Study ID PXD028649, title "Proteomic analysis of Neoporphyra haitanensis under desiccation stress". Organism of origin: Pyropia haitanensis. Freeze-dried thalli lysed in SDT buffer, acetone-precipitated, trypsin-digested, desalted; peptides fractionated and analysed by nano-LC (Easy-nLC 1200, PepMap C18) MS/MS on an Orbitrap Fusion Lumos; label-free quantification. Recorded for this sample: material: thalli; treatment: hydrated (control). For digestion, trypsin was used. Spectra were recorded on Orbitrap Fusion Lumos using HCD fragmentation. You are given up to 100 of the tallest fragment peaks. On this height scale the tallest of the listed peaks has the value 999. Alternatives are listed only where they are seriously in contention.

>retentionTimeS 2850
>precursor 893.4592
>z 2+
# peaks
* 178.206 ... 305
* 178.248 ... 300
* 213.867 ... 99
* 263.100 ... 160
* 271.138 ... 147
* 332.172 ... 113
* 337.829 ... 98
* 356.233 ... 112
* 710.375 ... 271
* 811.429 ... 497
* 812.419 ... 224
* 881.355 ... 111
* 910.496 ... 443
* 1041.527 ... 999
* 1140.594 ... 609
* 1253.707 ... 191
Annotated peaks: 710.375 y7, 811.429 y8, 910.496 y9, 1041.527 y10, 1140.594 y11, 263.100 b2
Sequence: FDVGNLVMVTGGHNIGR (high)
Intensity explained: 64%; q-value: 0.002